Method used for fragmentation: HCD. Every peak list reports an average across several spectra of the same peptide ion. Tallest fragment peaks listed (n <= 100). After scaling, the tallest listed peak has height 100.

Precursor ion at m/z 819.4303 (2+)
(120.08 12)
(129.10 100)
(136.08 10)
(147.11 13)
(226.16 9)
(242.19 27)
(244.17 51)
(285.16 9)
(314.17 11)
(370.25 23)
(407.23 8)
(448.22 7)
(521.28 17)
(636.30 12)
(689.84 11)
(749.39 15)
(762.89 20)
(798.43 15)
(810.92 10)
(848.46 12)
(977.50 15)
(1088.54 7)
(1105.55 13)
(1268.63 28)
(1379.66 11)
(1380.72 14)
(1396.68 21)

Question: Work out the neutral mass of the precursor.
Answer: Neutral mass = 2 × (m/z − 1.00728) = 1636.846 Da.

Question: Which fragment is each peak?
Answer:
y1 +K 147.11
y2 +P 244.17
y3 +Y 407.23
y4 +N 521.28
y5 +D 636.30
y6 +I 749.39
y7 +V 848.46
y8 +E 977.50
y9 +Q 1105.55
y10 +Y 1268.63
y11 +Q 1396.68
y12++ +K 762.89
b2 +IK 242.19
b3 +Q 370.25
y1-H2O 129.10
y2-H2O 226.16
y9-NH3 1088.54
y11-NH3 1379.66
y11-H2O++ 689.84
prec-NH3++ 810.92
immonium Y 136.08

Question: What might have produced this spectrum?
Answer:
  IKQYQEVIDNYPK 0.99

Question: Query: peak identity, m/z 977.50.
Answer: Assignment for m/z 977.50: y8, i.e. the last 8 residues (EVIDNYPK), charge 1+.

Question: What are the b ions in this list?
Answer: b2 and b3.

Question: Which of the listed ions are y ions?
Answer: y1, y2, y3, y4, y5, y6, y7, y8, y9, y10, y11 and y12.